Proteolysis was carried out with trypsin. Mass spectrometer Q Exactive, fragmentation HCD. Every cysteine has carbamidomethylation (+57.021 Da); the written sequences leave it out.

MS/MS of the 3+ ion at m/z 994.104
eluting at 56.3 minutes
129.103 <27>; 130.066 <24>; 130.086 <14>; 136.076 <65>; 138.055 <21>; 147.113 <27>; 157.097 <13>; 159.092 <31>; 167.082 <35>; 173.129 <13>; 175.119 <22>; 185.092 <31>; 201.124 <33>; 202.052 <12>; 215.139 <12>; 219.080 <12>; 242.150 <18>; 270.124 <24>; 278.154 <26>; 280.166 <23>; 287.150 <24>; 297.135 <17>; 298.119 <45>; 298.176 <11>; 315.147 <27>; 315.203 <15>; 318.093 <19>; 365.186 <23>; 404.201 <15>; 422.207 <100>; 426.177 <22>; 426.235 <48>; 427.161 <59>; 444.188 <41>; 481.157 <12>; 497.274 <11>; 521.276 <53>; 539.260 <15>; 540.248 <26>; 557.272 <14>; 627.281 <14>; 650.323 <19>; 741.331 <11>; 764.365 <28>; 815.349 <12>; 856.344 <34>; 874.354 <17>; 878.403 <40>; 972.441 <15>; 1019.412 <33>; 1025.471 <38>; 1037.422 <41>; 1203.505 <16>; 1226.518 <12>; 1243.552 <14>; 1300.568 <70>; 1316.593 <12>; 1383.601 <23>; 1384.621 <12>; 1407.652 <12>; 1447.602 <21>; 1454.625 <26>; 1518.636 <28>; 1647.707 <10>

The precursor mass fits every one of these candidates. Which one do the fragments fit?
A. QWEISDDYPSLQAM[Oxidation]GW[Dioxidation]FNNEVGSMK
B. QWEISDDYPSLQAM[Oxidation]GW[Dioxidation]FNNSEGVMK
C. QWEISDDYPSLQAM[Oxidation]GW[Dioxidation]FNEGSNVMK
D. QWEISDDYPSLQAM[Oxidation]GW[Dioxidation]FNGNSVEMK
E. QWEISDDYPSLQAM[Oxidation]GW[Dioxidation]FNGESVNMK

QWEISDDYPSLQAM[Oxidation]GW[Dioxidation]FNNEVGSMK, candidate A. Matched b and y ions per candidate: 19 for A, 16 for B, 15 for C, 15 for D and 15 for E.

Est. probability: 90%
Matched peaks: 129.103 [y1-H2O], 130.086 [y1-NH3], 136.076 [Y immonium], 147.113 [y1], 157.097 [VG internal], 159.092 [W immonium], 167.082 [PS-H2O internal], 173.129 [IS-CO internal], 185.092 [PS internal], 201.124 [IS internal], 219.080 [AM[Oxidation] internal], 242.150 [LQ internal], 278.154 [y2], 280.166 [PSL-H2O internal], 287.150 [a2], 297.135 [b2-H2O], 298.119 [b2-NH3], 298.176 [PSL internal], 315.147 [b2], 318.093 [SDD internal], 365.186 [y3], 404.201 [y4-H2O], 422.207 [y4], 426.177 [b3-H2O], 426.235 [PSLQ internal], 427.161 [b3-NH3], 444.188 [b3], 481.157 [SDDY internal], 497.274 [PSLQA internal], 521.276 [y5], 539.260 [b4-H2O], 540.248 [b4-NH3], 557.272 [b4], 627.281 [b5-NH3], 650.323 [y6], 764.365 [y7], 856.344 [b7-H2O], 874.354 [b7], 878.403 [y8], 972.441 [y17^2+], 1019.412 [b8-H2O], 1025.471 [y9], 1037.422 [b8], 1203.505 [b10-H2O], 1226.518 [y10-NH3], 1243.552 [y10], 1300.568 [y11], 1316.593 [b11-H2O], 1383.601 [y12-CH4SO], 1447.602 [y12], 1518.636 [y13]